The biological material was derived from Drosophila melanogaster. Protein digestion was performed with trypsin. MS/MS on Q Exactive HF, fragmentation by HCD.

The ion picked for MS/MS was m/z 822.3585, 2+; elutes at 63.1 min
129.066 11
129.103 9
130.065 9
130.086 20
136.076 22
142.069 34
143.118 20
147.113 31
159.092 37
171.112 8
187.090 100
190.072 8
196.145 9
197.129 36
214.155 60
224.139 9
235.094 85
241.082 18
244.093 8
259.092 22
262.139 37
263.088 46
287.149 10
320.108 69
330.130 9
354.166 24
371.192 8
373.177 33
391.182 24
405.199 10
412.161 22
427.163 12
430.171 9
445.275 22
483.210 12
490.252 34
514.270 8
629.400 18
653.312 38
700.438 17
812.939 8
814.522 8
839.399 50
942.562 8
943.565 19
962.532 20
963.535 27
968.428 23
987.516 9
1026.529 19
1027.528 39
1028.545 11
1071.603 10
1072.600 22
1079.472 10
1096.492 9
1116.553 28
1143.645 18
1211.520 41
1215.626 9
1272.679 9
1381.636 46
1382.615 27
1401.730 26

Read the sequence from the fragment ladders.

The precursor ion (m/z 822.3585, charge 2+) has a neutral mass of 1642.702 Da.

y series, C-terminal residue first, counted from water plus a proton (19.018):
y1 147.113: +128.095 = K
y2 262.139: +115.026 = D
y3 391.182: +129.043 = E
y4 490.252: +99.070 = V
y5 653.312: +163.060 = Y
y6 839.399: +186.087 = W
y7 968.428: +129.029 = E
y8 1096.492: +128.064 = Q
y9 1211.520: +115.028 = D
y11 1381.636: +170.116 = a gap (could be A + V, or G + L/I, in either order)
Remainder from the last y ion to MH+: 262.07 = a gap (could be D + M(+15.99), or M + M, in either order)

Starting from a proton (1.007), the b series reads from the N-terminus:
b2 263.088: +262.081 = a gap (could be D + F, or D + M(+15.99), or M + M, in either order)
b3 320.108: +57.020 = G

b 320.108 plus y 1211.520 differs from the neutral mass plus two protons by 113.09 = L/I

These steps get as far as [262.081]GLDQEWYVEDK, leaving the gaps open. Each L may be isoleucine.

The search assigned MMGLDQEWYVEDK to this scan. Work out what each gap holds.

262.081 = MM (calculated 262.081)
The peptide's calculated mass is 1642.701 Da.

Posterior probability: 0.99
Fragment annotation: {"129.10": "y1-H2O", "130.09": "y1-NH3", "136.08": "Imm-Y", "143.12": "internal GL-CO", "147.11": "y1", "159.09": "Imm-W", "171.11": "internal GL", "235.09": "a2", "244.09": "internal DQ", "262.14": "y2", "263.09": "b2", "320.11": "b3", "373.18": "y3-H2O", "391.18": "y3", "490.25": "y4", "653.31": "y5", "839.40": "y6", "968.43": "y7", "1079.47": "y8-NH3", "1096.49": "y8", "1211.52": "y9", "1381.64": "y11"}